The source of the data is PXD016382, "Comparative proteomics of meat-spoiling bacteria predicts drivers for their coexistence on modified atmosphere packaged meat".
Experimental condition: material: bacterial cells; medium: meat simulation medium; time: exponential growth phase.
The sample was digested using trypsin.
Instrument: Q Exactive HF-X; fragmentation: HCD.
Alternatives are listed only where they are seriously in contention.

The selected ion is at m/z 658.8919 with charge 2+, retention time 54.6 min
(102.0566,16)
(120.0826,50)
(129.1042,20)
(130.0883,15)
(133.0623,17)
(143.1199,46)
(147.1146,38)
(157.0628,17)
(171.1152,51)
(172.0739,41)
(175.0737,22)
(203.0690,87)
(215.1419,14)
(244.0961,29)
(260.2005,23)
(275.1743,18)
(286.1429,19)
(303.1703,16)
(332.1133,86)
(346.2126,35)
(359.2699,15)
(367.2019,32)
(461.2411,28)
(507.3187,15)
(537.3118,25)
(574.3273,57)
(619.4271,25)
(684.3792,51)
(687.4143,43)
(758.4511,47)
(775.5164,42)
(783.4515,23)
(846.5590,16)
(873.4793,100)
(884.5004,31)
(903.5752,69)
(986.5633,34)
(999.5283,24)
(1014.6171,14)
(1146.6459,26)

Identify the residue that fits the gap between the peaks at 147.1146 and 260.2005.
Observed difference: 113.0859. Matching residue: leucine or isoleucine (L/I). Residue mass: 113.0841.

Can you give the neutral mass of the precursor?
First m/z − 1.00728, then × 2: 1315.769 Da.

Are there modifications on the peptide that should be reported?
No modifications to list.

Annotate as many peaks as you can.
147.1146 [y1 +K], 260.2005 [y2 +I], 359.2699 [y3 +V], 619.4271 [y5 +FL], 775.5164 [y7 +GV], 846.5590 [y8 +A], 903.5752 [y9 +G], 171.1152 [b2 +VA], 286.1429 [b3 +D], 129.1042 [y1-H2O], 130.0883 [y1-NH3], 1014.6171 [y10-NH3], 143.1199 [a2], 120.0826 [Imm-F]

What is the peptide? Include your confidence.
VADQGAGVFLVIK (confidence 99%)

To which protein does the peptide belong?
DhaKLM operon coactivator DhaQ (dhaQ, A0AAW9JVS7, Carnobacterium maltaromaticum), residues 92 to 104.

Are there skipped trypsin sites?
Zero.